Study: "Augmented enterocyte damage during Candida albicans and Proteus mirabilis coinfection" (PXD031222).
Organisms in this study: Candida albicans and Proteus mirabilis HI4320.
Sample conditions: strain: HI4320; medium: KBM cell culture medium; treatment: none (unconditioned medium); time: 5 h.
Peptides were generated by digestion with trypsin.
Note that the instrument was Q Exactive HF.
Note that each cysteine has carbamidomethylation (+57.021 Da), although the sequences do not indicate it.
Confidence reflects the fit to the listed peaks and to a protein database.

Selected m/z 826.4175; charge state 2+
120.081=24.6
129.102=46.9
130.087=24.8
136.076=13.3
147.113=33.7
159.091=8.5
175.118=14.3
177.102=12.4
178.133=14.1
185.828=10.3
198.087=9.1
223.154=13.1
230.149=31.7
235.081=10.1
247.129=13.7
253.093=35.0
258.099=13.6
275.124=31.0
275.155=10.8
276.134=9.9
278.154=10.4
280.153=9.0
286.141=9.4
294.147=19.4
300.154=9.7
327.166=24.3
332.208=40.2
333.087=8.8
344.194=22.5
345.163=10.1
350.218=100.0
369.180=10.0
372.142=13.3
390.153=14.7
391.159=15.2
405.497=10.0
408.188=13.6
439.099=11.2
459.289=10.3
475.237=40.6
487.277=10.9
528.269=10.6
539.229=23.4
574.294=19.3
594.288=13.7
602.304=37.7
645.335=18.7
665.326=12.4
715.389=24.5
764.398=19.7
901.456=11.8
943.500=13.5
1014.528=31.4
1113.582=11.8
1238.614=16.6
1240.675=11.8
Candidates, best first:
#1 LVHHDIIDAVMNM[Oxidation]K (confidence 0.85)
#2 LVHHDIIDAVM[Oxidation]NMK (confidence 0.10)
Localization is not certain.
Mods: oxidation on M13
Molecular formula: C71H118N20O21S2
Theoretical neutral mass: 1650.8222 Da
Mass error: -1.1 ppm
Explained intensity: 52%
Bonds covered: 10 of 13
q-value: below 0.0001
Protein: ATP-dependent 6-phosphofructokinase (pfkA, B4F159)
Position in protein: 297-310
Taxon: Proteus mirabilis
Annotation under the best match:
- y1-H2O, 129.102
- y1-NH3, 130.087
- y1, 147.113
- y2-CH4SO, 230.149
- internal-DAV, 286.141
- y2, 294.147
- internal-IDA, 300.154
- b3-H2O, 332.208
- y3-CH4SO, 344.194
- b3, 350.218
- internal-HHD, 390.153
- y3-NH3, 391.159
- y3, 408.188
- b4, 487.277
- y4, 539.229
- b5, 602.304
- y6-CH4SO, 645.335
- b6, 715.389
- b8, 943.500
- b9, 1014.528
- y11-CH4SO, 1238.614